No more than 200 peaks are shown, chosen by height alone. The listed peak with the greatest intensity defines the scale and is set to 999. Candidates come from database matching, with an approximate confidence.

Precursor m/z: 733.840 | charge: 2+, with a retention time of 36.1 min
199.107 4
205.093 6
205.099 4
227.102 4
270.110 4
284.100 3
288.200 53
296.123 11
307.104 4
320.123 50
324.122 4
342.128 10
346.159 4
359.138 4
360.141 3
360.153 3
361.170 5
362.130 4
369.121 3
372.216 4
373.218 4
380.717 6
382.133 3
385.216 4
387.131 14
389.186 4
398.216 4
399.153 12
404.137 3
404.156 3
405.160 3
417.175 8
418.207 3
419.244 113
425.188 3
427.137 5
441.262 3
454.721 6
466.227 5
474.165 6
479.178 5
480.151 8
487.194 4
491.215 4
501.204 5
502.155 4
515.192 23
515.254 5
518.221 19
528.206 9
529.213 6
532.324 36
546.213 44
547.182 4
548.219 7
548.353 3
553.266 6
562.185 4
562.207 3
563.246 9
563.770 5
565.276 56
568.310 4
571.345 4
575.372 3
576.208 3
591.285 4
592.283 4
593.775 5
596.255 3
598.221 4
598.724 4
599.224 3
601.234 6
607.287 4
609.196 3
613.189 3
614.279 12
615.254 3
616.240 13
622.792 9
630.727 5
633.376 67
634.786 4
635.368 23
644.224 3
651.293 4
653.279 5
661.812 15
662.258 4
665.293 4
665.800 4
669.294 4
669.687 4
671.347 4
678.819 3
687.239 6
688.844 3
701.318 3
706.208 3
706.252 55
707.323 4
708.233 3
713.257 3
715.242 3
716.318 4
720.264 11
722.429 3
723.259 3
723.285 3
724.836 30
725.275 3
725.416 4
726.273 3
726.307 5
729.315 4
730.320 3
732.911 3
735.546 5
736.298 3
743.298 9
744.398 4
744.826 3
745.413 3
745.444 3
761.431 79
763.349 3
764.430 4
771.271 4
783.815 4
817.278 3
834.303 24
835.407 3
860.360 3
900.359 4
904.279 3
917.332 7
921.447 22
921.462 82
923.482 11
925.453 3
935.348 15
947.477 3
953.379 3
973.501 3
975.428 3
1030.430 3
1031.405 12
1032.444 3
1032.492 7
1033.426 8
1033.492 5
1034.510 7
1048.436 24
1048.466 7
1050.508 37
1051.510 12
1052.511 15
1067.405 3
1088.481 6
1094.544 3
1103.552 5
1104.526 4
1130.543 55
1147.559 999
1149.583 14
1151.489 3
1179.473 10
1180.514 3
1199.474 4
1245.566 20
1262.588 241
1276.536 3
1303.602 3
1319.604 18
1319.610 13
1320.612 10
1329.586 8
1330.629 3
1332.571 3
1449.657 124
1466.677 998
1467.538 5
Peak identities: 288.200 (y2 +LR); 419.244 (y3 +M); 532.324 (y4 +L); 633.376 (y5 +T); 761.431 (y6 +Q); 921.462 (y7 +C(cam)); 1050.508 (y8 +E); 1147.559 (y9 +P); 1262.588 (y10 +D); 1319.610 (y11 +G); 205.099 (b2 +FG); 320.123 (b3 +D); 417.175 (b4 +P); 546.213 (b5 +E); 706.252 (b6 +C(cam)); 834.303 (b7 +Q); 935.348 (b8 +T); 1048.436 (b9 +L); 1179.473 (b10 +M); 744.398 (y6-17); 372.216 (y6-18^2+); 1032.492 (y8-18); 1130.543 (y9-17); 565.276 (y9-18^2+); 1245.566 (y10-17); 622.792 (y10-18^2+); 651.293 (y11-18^2+); 528.206 (b5-18); 817.278 (b7-17); 917.332 (b8-18); 1030.430 (b9-18); 1031.405 (b9-17); 518.221 (a5); 1151.489 (a10); 724.836 (precursor-18^2+); 1466.677 (precursor); 199.107 (internal-PE-28); 227.102 (internal-PE); 270.110 (internal-GDP); 342.128 (internal-DPE); 369.121 (internal-PEC(cam)-18); 387.131 (internal-PEC(cam)); 399.153 (internal-GDPE); 502.155 (internal-DPEC(cam)); 515.192 (internal-PEC(cam)Q); 616.240 (internal-PEC(cam)QT); 529.213 (b5-18 iso1); 1033.492 (y8-18 iso1); 1051.510 (y8 iso1); 1052.511 (y8 iso2); 1320.612 (y11 iso1)
Peptide call: FGDPEC(cam)QTLMLR [firm, 99%]
Modifications: carbamidomethylation on C6 | Chemical formula: C62H99N17O20S2 | Calculated mass: 1465.6694 Da | Explained intensity: 82% | Bond coverage: 10 of 11 | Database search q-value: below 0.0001 | Protein: Phosphoribosylamine--glycine ligase (purD, Q9ABD2) | Observed mass: 1465.665 Da

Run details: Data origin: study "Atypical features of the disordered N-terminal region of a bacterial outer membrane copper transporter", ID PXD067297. The sample material stems from Caulobacter vibrioides NA1000. Enzyme used for proteolysis: trypsin. For these measurements the instrument was timsTOF Pro.